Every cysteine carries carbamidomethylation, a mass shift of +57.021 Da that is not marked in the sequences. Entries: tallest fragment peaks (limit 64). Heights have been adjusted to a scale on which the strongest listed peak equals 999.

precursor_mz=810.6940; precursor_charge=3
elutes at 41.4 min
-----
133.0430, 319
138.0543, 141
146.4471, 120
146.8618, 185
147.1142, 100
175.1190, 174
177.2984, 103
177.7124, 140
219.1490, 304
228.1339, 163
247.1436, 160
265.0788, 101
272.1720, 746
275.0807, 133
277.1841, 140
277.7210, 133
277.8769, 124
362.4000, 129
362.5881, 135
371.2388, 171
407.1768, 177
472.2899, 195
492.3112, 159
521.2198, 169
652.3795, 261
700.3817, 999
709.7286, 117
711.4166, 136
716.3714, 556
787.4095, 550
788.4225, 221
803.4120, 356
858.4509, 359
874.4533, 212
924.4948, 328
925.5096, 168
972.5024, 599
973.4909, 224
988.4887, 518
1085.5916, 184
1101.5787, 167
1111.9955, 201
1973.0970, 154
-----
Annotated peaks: 700.3817 is y6, 272.1720 is y2, 972.5024 is y9, 787.4095 is y7, 858.4509 is y8, 133.0430 is C(cam) immonium, 219.1490 is a2, 472.2899 is y4, 1085.5916 is y10, 407.1768 is b3, 175.1190 is y1, 371.2388 is y3, 521.2198 is b4, 228.1339 is y4-17^2, 247.1436 is b2, 275.0807 is int(CN)
Interpretation: VFCNM[Oxidation]ETGETCINASPMTVPR - toss-up, 55% / VFCNMETGETCINASPM[Oxidation]TVPR - toss-up, 45%
Protein match: Collagen alpha-1(III) chain (Col3a1, P08121)
Residues: 1290-1310
Taxon: Mus musculus
Observed mass: 2429.060 Da

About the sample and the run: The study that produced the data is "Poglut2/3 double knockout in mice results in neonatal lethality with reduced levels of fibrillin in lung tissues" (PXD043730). Source species: Mus musculus. The protein sample was treated with trypsin for digestion. Instrument: Q Exactive, HCD.